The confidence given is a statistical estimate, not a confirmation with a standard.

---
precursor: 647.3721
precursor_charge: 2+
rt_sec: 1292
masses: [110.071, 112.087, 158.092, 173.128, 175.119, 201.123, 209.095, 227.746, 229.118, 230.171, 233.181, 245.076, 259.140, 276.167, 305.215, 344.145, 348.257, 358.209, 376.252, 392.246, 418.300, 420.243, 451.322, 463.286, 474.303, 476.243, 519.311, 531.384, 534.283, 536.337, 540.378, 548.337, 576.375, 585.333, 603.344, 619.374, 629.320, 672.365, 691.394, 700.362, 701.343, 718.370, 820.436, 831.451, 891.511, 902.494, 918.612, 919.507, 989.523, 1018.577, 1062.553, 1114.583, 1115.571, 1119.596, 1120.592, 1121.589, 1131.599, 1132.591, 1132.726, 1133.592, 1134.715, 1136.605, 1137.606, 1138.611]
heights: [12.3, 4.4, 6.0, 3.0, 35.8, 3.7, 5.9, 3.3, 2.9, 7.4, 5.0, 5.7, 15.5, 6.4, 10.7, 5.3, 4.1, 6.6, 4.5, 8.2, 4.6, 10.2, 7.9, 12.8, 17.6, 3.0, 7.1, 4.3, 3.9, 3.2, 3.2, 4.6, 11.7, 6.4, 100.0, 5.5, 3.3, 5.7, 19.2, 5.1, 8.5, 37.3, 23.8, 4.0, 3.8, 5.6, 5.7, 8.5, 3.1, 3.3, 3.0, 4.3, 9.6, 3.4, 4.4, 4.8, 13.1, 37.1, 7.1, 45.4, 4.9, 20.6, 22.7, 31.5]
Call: (+304.21)-SAIN(+0.98)EVVTR
Assignment confidence: high, 99%
Molecular formula: C49[13C]7H97N13[15N]2O19
Theoretical neutral mass: 1292.7261 Da
Precursor error: +2.8 ppm
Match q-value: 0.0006
Protein: Large ribosomal subunit protein eL31 (RPL31, P62899)
Residues: 15-23
Species: Homo sapiens
Order not fixed by the main ion series: none
Annotation: 112.087 (R-NH3 immonium); 158.092 (y1-NH3); 173.128 (int. VT-CO); 175.119 (y1); 201.123 (int. VT); 229.118 (int. IN(+0.98)); 245.076 (int. N(+0.98)E); 259.140 (y2-NH3); 276.167 (y2); 305.215 (whole tag); 344.145 (int. N(+0.98)EV); 358.209 (y3-NH3); 392.246 (b1); 463.286 (b2); 474.303 (y4); 585.333 (y5-H2O); 603.344 (y5); 691.394 (b4); 700.362 (y6-H2O); 701.343 (y6-NH3); 718.370 (y6); 820.436 (b5); 831.451 (y7); 891.511 (a6); 902.494 (y8); 919.507 (b6); 1018.577 (b7)

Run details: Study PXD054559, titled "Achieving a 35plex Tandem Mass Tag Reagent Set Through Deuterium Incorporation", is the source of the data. The material is from Homo sapiens. The sample: material: cells. Proteins were digested with trypsin. The method of fragmentation was HCD.